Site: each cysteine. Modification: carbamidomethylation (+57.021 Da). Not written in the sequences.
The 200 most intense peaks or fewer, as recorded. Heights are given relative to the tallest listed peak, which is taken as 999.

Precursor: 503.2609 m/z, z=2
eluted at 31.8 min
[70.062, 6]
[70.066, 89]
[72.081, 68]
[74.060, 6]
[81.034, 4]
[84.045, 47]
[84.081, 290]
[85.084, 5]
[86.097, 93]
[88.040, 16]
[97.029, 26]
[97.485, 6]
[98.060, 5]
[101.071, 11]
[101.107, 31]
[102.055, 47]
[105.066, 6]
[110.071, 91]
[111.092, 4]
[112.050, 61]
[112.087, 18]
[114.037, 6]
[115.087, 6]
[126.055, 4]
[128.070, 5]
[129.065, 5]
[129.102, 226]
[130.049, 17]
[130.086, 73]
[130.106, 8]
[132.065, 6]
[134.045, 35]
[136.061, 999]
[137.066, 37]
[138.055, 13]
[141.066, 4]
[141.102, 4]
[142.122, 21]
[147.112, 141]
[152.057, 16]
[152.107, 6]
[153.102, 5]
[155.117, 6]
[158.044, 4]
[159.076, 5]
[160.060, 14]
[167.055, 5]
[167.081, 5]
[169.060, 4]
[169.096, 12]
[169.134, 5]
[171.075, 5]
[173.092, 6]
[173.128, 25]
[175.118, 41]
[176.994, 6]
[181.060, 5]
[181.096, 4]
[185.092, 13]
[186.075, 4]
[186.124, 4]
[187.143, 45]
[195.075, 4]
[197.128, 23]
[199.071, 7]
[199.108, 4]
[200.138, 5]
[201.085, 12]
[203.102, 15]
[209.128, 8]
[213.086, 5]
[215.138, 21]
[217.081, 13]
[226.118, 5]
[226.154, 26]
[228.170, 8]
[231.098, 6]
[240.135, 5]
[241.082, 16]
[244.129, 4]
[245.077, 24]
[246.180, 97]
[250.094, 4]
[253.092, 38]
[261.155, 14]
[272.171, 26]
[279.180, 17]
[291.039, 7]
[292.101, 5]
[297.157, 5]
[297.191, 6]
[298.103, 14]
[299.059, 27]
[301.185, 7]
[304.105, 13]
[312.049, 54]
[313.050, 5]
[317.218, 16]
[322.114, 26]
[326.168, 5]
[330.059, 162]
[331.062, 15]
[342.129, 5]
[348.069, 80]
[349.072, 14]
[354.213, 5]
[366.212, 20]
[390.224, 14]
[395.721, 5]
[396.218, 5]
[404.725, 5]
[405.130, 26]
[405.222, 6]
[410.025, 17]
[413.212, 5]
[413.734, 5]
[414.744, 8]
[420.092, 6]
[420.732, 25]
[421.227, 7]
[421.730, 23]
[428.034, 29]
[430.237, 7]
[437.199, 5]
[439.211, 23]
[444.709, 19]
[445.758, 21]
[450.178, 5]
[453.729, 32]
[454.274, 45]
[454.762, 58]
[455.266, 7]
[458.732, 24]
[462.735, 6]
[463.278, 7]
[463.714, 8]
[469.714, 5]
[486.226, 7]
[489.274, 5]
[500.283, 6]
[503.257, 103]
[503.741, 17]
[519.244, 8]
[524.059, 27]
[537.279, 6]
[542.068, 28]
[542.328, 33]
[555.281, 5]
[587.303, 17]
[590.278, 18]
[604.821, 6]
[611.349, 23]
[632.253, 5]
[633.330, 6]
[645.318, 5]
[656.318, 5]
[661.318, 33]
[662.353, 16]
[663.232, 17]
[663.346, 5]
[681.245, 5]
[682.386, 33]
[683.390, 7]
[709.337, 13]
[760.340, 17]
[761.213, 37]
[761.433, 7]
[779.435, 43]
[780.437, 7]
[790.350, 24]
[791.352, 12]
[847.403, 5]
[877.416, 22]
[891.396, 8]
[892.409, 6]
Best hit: KPAS[Phospho]PQAVK
Confidence: confident, 99%
Modifications: phosphorylation on S4
Elemental formula: C41H73N12O15P
Theoretical neutral mass: 1004.5056 Da
Intensity explained: 33%
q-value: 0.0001
Measured neutral mass: 1004.507 Da
Identified fragments: y1 +K 147.112, y2 +V 246.180, y3 +A 317.218, y5 +PQ 542.328, y8 +PAS[Phospho] 877.416, y8 2+ 439.211, b2 +KP 226.154, b3 +A 297.191, b7 760.340, y1-H2O 129.102, y1-NH3 130.086, y2-H2O 228.170, y6-H3PO4 611.349, y7-H3PO4 682.386, y8-H3PO4 779.435, y8-H3PO4 2+ 390.224, b2-NH3 209.128, b3-H2O 279.180, b4-H3PO4 366.212, b8-H3PO4 761.433, a1 101.107, p-H3PO4 2+ 454.274, p 2+ 503.257, internal-PQA 297.157, imm(P) 70.066, imm(V) 72.081, imm(Q-NH3) 84.045, imm(K-NH3) 84.081, imm(Q) 101.071, imm(K-NH3) isotope 85.084, y1-H2O isotope 130.106, y7-H3PO4 isotope 683.390, y8-H3PO4 isotope 780.437

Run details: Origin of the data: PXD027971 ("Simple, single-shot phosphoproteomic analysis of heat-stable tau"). Species in the dataset: Macaca mulatta and Rattus norvegicus. Conditions of this sample: material: dorsolateral prefrontal cortex; time: 28.6 years of age; age group: aged; extract: heat-stable fraction, TiO2 phosphopeptide enrichment. Digestion: trypsin. The spectra were recorded on Q Exactive.